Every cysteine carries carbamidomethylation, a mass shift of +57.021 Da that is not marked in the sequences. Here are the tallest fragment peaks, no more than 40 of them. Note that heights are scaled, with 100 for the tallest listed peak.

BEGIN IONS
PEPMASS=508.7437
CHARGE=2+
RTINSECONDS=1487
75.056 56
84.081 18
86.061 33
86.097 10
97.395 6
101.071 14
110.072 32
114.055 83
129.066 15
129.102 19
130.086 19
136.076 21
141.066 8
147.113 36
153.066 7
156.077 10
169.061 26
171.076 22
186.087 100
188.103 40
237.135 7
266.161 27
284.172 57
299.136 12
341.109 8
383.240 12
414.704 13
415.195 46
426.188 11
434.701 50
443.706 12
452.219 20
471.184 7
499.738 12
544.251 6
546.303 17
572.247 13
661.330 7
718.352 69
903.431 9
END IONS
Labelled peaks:
| m/z | ion |
|---|---|
| 84.08 | immonium K-NH3 |
| 86.06 | a(1) |
| 101.07 | immonium Q |
| 110.07 | immonium H |
| 114.06 | b(1) |
| 129.10 | y(1)-H2O |
| 130.09 | y(1)-NH3 |
| 136.08 | immonium Y |
| 147.11 | y(1) |
| 153.07 | b(2)-H2O |
| 171.08 | b(2) |
| 186.09 | GQ internal |
| 237.14 | VH internal |
| 266.16 | y(2)-H2O |
| 284.17 | y(2) |
| 299.14 | b(3) |
| 383.24 | y(3) |
| 414.70 | y(7)-H2O^2 |
| 415.20 | y(7)-NH3^2 |
| 443.71 | y(8)-NH3^2 |
| 452.22 | y(8)^2 |
| 471.18 | b(5) |
| 499.74 | precursor-H2O^2 |
| 546.30 | y(4) |
| 661.33 | y(5) |
| 718.35 | y(6) |
| 903.43 | y(8) |
Candidate: (ac)-AGQGDYVHK [99%]
Formula: C44H65N13O15; Share of listed intensity explained: 74%; Bond coverage: 8 of 8; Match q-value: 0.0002; Protein: Uncharacterized protein (PLOB_00044706, A0ABN8PKG7); Position in protein: 2-10; Residues the ladder does not order: none

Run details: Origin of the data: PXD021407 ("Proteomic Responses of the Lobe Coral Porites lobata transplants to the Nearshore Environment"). Species of origin: Porites lobata. Recorded for this sample: material: coral fragment; extract: host S9 post-mitochondrial protein fraction, tryptic digest. The digestion used trypsin. Run on Q Exactive, fragmented with HCD.